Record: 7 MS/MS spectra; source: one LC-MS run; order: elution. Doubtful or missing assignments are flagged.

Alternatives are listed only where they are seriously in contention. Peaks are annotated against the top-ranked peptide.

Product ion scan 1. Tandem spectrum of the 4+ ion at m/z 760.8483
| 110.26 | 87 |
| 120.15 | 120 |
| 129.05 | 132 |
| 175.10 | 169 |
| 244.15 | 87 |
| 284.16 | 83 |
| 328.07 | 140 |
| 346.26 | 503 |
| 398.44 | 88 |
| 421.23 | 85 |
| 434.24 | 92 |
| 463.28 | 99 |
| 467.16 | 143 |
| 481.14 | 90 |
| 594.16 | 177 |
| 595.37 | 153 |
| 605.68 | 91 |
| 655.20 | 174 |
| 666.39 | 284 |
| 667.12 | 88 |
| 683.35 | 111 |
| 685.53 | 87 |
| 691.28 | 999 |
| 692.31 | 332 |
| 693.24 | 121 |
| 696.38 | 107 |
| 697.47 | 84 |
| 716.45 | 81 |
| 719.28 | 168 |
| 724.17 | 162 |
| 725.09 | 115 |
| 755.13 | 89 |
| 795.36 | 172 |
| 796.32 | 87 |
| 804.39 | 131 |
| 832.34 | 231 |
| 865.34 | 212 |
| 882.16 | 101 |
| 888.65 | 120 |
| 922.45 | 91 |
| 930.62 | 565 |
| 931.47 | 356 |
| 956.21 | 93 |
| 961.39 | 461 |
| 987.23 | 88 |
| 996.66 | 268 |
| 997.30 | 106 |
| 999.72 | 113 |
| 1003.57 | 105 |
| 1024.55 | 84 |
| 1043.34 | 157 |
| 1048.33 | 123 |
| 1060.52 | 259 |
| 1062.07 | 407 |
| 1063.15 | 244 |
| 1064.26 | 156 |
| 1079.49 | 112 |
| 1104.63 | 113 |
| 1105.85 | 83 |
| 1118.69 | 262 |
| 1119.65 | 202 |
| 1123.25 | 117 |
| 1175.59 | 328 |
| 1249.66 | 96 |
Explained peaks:
175.10: y1
434.24: y4
594.16: y5
691.28: y6
346.26: y6^2
804.39: y7
1249.66: y12
956.21: y18^2
999.72: y19^2
1043.34: y20^2
1123.25: y21^2
467.16: b4
724.17: b6
795.36: b7
398.44: b7^2
996.66: b19^2
1062.07: b20^2
1118.69: b21^2
692.31: y6 M+1
796.32: b7 M+1
Peptide call: HQ[Deamidated]EAQEAC[Carbamidomethyl]SSQGLILHGSGMLLPC[Carbamidomethyl]GSDR as its M+1 isotope (leaning, 80%); HQEAQ[Deamidated]EAC[Carbamidomethyl]SSQGLILHGSGMLLPC[Carbamidomethyl]GSDR as its M+1 isotope (doubtful, 10%)

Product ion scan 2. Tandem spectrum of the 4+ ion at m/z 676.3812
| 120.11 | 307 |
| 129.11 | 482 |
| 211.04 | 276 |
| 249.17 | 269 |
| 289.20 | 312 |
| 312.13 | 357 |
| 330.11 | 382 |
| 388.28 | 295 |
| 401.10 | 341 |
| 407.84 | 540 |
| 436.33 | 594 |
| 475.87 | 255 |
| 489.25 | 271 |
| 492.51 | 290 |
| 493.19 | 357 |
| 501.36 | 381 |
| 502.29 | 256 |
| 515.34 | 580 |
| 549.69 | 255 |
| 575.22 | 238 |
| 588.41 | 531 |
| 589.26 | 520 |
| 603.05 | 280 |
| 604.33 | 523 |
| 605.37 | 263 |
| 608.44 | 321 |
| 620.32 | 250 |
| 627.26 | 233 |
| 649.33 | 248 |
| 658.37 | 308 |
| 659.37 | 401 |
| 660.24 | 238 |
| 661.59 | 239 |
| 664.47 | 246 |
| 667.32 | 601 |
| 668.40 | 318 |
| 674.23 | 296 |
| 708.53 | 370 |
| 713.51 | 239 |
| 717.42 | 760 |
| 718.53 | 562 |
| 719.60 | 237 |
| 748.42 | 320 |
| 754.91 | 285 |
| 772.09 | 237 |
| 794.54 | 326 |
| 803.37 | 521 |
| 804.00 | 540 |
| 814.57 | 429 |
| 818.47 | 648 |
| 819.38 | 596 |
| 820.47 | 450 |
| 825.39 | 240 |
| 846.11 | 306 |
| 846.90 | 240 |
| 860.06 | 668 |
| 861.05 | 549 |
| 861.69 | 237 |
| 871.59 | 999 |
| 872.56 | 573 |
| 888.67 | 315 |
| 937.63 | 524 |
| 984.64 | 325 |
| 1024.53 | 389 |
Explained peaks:
604.33: y5
717.42: y6
814.57: y7
871.59: y8
984.64: y9
549.69: y10^2
713.51: y14^2
501.36: b4
937.63: b8
803.37: b15^2
860.06: b16^2
129.11: y1-18
620.32: b5-18
249.17: a2
605.37: y5 M+1
872.56: y8 M+1
Peptide call: IYHSHIDAPKDIASGLIGPLIICKK (fairly confident, 90%)

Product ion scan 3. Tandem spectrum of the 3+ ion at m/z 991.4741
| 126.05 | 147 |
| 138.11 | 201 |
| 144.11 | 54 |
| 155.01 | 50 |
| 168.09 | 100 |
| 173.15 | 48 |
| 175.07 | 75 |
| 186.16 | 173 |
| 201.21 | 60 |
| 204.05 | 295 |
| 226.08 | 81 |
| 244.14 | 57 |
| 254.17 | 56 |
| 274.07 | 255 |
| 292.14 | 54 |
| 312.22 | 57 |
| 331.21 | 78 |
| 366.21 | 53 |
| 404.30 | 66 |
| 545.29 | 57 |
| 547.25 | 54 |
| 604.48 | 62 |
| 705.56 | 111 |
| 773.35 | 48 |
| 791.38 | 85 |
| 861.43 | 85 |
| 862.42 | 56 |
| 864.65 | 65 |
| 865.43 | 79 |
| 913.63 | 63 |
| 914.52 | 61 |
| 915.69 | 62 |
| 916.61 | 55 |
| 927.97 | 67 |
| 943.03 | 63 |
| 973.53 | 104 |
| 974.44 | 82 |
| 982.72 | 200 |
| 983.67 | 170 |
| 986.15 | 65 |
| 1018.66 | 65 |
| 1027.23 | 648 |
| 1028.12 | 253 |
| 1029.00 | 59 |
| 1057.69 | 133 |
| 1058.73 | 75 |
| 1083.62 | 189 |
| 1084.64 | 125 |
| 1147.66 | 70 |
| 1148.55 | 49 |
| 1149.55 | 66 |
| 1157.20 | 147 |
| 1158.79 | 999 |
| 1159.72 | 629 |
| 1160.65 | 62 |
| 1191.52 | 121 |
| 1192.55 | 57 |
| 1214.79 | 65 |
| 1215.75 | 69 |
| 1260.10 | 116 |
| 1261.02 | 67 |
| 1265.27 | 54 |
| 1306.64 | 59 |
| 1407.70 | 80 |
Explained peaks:
175.07: y1
404.30: y3
604.48: y5
861.43: y7
1191.52: y10
1306.64: y11
1407.70: y12
943.03: y17^2
1027.23: y19^2
1083.62: y20^2
1157.20: y21^2
1214.79: y22^2
1265.27: y23^2
201.21: b2
545.29: b5
312.22: b3-18
173.15: a2
973.53: y8-17 or b9-18
982.72: y18-18^2 or b19-18^2
862.42: y7 M+1
1192.55: y10 M+1
Peptide call: LSENTDFLAPGVSSFTDSNQ[Deamidated]QESITKR (tentative, 40%); LSENTDFLAPGVSSFTDSNQQ[Deamidated]ESITKR (doubtful, 35%); LSENTDFLAPGVSSFTDSN[Deamidated]QQESITKR (doubtful, 20%)
Too few site-determining ions to place the modification firmly.

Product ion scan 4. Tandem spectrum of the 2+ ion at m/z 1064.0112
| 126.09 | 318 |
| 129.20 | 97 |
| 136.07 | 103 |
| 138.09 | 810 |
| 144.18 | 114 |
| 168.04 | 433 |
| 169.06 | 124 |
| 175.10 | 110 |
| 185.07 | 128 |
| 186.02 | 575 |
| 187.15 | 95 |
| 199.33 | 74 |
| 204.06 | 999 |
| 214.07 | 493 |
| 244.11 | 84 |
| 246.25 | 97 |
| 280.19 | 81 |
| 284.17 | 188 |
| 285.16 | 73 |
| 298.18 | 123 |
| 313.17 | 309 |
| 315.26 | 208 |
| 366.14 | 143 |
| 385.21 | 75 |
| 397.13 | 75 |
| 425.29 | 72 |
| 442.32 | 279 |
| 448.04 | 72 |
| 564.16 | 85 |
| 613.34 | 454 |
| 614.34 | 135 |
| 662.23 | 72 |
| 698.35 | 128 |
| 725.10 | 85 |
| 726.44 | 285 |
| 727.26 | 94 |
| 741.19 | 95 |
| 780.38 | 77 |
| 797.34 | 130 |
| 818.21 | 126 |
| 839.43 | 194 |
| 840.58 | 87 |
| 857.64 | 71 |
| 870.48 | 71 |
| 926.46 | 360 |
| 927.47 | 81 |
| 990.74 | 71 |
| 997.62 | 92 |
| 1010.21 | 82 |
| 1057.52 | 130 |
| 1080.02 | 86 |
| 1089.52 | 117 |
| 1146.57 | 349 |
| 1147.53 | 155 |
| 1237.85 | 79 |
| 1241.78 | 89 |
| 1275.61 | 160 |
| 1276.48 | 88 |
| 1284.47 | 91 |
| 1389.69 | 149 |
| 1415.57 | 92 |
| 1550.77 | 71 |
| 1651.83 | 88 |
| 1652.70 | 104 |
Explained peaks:
175.10: y1
246.25: y2
442.32: y4
613.34: y6
726.44: y7
839.43: y8
926.46: y9
1089.52: y10
1146.57: y11
1275.61: y12
1550.77: y14
1651.83: y15
214.07: b2
313.17: b3
425.29: y4-17
186.02: a2
136.07: immonium Y
614.34: y6 M+1
727.26: y7 M+1
840.58: y8 M+1
927.47: y9 M+1
1147.53: y11 M+1
1276.48: y12 M+1
1652.70: y15 M+1
Peptide call: NVVYTC[Carbamidomethyl]N[Deamidated]EGYSLIGNPVAR (fairly confident, 95%)

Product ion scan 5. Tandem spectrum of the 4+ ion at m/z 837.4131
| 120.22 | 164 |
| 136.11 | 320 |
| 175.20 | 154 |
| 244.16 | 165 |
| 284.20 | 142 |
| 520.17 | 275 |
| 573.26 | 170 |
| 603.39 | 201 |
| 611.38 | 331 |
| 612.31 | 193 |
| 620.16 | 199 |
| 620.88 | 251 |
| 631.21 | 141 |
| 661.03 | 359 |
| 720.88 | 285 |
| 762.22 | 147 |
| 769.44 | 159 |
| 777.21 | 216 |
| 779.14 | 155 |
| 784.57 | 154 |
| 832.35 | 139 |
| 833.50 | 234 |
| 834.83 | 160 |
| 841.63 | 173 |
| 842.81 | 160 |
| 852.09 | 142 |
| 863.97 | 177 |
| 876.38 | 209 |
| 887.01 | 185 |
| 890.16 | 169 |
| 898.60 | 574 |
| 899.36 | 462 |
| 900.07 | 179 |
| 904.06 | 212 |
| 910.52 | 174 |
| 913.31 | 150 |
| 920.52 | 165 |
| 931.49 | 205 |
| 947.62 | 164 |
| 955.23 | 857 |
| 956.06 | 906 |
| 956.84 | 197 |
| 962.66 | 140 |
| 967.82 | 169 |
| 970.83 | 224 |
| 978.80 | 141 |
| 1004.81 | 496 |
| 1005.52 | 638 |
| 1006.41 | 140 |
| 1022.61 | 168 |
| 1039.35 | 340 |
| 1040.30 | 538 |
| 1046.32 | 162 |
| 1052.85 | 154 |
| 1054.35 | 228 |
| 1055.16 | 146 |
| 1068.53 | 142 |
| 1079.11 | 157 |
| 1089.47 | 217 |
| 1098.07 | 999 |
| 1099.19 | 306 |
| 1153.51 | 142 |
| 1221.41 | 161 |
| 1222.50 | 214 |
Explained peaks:
175.20: y1
573.26: y5
931.49: y8
1068.53: y9
720.88: y12^2
841.63: y14^2
955.23: y16^2
1005.52: y17^2
1098.07: y19^2
876.38: b7
1039.35: b8
520.17: b8^2
833.50: b14^2
1222.50: b10-17
136.11: immonium Y
Peptide call: RM[Oxidation]PC[Carbamidomethyl]AEDYLSVVLN[Deamidated]QLC[Carbamidomethyl]VLHEKTPVSDR (tentative, 50%); RM[Oxidation]PC[Carbamidomethyl]AEDYLSVVLNQ[Deamidated]LC[Carbamidomethyl]VLHEKTPVSDR (doubtful, 25%); RM[Oxidation]PC[Carbamidomethyl]AEDYLSVVLNQLC[Carbamidomethyl]VLHEKTPVSDR as its M+1 isotope (doubtful, 10%)

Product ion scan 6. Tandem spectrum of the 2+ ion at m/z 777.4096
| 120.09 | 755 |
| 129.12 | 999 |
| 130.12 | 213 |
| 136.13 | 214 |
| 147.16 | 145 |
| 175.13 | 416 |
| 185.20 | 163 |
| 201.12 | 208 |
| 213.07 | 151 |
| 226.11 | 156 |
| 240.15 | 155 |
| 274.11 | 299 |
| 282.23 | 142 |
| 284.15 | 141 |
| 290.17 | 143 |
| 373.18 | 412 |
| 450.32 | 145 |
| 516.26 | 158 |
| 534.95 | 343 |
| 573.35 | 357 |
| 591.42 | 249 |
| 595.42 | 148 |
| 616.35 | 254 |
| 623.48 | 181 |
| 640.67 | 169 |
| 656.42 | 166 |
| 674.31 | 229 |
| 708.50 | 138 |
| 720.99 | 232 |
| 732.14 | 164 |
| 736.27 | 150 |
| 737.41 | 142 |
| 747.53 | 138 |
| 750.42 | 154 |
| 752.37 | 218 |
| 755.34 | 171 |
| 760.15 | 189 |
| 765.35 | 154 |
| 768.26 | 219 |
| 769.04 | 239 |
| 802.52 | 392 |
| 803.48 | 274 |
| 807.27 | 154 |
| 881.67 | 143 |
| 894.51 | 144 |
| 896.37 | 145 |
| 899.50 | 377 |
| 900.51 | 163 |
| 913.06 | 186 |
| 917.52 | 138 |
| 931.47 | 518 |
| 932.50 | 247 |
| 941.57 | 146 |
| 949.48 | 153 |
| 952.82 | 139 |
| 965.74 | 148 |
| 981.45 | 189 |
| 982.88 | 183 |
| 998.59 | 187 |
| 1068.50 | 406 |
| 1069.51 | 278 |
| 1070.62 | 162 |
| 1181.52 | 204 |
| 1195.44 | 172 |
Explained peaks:
175.13: y1
290.17: y2
573.35: y5
674.31: y6
802.52: y7
931.47: y8
1068.50: y9
534.95: y9^2
1181.52: y10
591.42: y10^2
720.99: y12^2
274.11: b2
373.18: b3
752.37: b6
981.45: b8
595.42: a5
768.26: precursor-18^2
932.50: y8 M+1
1069.51: y9 M+1
Peptide call: LC[Carbamidomethyl]VLHEKTPVSDR (confident, 99%)

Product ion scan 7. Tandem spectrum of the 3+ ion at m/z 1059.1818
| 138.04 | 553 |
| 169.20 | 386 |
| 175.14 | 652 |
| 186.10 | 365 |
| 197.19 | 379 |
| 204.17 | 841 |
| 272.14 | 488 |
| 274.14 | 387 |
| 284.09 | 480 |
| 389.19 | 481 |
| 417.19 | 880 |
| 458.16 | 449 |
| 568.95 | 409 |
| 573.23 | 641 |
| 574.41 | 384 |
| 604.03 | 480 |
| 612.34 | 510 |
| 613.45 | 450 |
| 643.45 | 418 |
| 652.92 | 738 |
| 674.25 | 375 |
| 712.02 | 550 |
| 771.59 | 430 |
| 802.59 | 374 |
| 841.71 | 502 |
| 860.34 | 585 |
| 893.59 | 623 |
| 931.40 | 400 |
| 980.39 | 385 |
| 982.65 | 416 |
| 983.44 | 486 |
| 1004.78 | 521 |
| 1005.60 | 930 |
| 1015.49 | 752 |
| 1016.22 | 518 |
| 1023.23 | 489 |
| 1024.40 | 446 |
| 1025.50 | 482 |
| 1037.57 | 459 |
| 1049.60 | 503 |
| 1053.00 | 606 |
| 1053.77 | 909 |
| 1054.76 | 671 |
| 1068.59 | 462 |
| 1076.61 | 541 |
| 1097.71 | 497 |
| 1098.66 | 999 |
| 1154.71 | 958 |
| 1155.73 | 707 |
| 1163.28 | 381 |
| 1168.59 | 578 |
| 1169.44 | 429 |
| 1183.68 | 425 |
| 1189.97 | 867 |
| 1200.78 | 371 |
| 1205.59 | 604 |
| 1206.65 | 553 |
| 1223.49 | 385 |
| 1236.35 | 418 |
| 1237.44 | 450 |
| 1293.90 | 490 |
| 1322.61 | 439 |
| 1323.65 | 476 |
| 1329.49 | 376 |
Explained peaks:
175.14: y1
573.23: y5
674.25: y6
802.59: y7
931.40: y8
1068.59: y9
841.71: y14^2
1154.71: y20^2
1236.35: y21^2
1293.90: y22^2
1015.49: y26^3
389.19: b3
980.39: b8
1053.00: precursor-18^3
Peptide call: MPC[Carbamidomethyl]AEDYLSVVLN[Deamidated]QLC[Carbamidomethyl]VLHEKTPVSDR as its M+1 isotope (leaning, 80%); MPC[Carbamidomethyl]AEDYLSVVLNQ[Deamidated]LC[Carbamidomethyl]VLHEKTPVSDR as its M+1 isotope (doubtful, 10%)

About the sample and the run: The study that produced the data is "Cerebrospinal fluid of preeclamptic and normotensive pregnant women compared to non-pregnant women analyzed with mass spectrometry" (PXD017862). The biological material was derived from Homo sapiens. CSF (1 mL) taken before anesthetic administration, centrifuged within one hour, stored at -80 °C; label-free LC-MS/MS on an Orbitrap Fusion Lumos. Sample details: material: cerebrospinal fluid; clinical group: non-pregnant. Enzymatic digestion was performed using trypsin. MS/MS on Orbitrap Fusion Lumos, fragmentation by HCD. Expect fragment mass errors of up to 0.5 m/z.